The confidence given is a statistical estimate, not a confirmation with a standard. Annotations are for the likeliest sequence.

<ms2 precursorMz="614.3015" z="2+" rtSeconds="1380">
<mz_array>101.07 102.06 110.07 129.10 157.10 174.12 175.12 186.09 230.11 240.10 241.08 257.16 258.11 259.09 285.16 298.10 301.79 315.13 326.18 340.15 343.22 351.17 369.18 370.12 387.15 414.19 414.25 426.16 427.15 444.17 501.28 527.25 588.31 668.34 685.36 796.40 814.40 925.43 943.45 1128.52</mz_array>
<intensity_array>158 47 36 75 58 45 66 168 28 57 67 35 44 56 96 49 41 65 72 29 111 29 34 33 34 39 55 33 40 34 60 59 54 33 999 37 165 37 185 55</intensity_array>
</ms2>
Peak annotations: 175.12 y1, 414.25 y4, 501.28 y5, 588.31 y6, 685.36 y7, 814.40 y8, 943.45 y9, 1128.52 y11, 157.10 b2, 285.16 b3, 414.19 b4, 326.18 y3-NH3, 668.34 y7-NH3, 796.40 y8-H2O, 925.43 y9-H2O, 527.25 y10-H2O^2, 129.10 a2, 257.16 a3, 186.09 int. GQ, 230.11 int. QE-CO, 240.10 int. QE-H2O, 241.08 int. EE-H2O, 258.11 int. QE, 259.09 int. EE, 315.13 int. GQE, 387.15 int. QEE, 444.17 int. GQEE, 101.07 imm(Q), 102.06 imm(E)
Candidate: VGQEEPSSAPAR, 99%
Molecular formula: C50H82N16O20
Error: -0.6 ppm
Backbone bonds with an ion: 9 of 11
Order not shown by the fragments: A9-A11

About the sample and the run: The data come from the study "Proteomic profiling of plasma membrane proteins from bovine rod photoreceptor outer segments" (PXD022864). Species in the dataset: Bos taurus and Mus musculus. Digest: trypsin. Instrument: Q Exactive HF; fragmentation: HCD.